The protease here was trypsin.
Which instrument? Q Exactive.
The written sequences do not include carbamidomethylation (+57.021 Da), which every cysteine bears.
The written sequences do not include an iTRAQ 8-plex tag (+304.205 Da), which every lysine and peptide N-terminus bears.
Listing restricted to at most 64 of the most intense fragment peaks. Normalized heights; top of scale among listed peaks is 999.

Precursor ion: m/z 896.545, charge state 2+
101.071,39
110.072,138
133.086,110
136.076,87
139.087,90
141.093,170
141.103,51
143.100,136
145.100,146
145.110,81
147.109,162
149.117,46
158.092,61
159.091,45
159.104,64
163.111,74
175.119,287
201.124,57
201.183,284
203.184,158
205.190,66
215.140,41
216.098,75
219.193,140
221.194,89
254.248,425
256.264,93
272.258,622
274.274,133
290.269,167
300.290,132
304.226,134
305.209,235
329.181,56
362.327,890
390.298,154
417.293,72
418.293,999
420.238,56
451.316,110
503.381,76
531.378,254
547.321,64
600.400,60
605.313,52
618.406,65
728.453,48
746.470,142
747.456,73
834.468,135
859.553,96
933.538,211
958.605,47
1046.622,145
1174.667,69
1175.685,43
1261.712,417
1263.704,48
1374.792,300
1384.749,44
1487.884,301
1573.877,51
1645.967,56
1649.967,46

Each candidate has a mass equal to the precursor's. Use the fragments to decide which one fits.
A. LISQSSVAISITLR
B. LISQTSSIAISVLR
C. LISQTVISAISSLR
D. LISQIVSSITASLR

D (LISQIVSSITASLR). Compare the matched b and y ions: 9 for A, 9 for B, 9 for C and 14 for D.

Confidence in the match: 99%
Marked peaks: 101.07 Imm-Q, 158.09 y1-NH3, 175.12 y1, 201.12 int IS, 215.14 int IT, 216.10 int SQ, 329.18 int ISQ, 390.30 a1, 418.29 b1, 503.38 a2, 531.38 b2, 547.32 y5, 600.40 b3-H2O, 618.41 b3, 728.45 b4-H2O, 746.47 b4, 834.47 y8, 859.55 b5, 933.54 y9, 958.61 b6, 1046.62 y10, 1174.67 y11, 1261.71 y12, 1374.79 y13, 1487.88 b12-NH3